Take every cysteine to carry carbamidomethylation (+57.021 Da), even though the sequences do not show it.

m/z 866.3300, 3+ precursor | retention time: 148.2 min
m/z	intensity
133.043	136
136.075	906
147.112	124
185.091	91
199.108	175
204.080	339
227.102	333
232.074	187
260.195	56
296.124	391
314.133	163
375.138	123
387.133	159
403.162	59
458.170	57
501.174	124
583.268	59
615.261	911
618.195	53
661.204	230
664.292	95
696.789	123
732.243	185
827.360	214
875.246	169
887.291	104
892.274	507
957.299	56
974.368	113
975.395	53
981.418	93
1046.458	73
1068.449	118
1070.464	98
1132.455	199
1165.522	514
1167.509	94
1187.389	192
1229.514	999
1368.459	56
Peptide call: CAPECNCPESYPSAM[Oxidation]YCDELK
Confidence in the match: high
PTMs: oxidation on M15; Chemical formula: C105H157N27O40S5; Calculated mass: 2595.9685 Da; Matched intensity: 89%; Bonds covered: 12 of 20; Species: Homo sapiens; Observed mass: 2595.968 Da
What each peak is:
133.043 a1
136.075 imm Y
147.112 y1
185.091 int(PS)
199.108 int(PE-CO)
204.080 a2
227.102 int(PE)
232.074 b2
260.195 y2
296.124 int(PES-H2O)
314.133 int(PES)
387.133 int(PEC)
403.162 int(PSAM[Oxidation])
458.170 b4
501.174 int(PECN)
615.261 y10²⁺
618.195 b5
661.204 int(PECNC)
664.292 y5
696.789 y11²⁺
732.243 b6
827.360 y6
875.246 b7-NH3
892.274 b7
1132.455 y9
1165.522 y10-CH4SO
1187.389 b10-H2O
1229.514 y10
1368.459 b11

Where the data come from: In terms of species, the sample is from Homo sapiens. Sample conditions: fraction: 07. MS2 fragmentation method: HCD.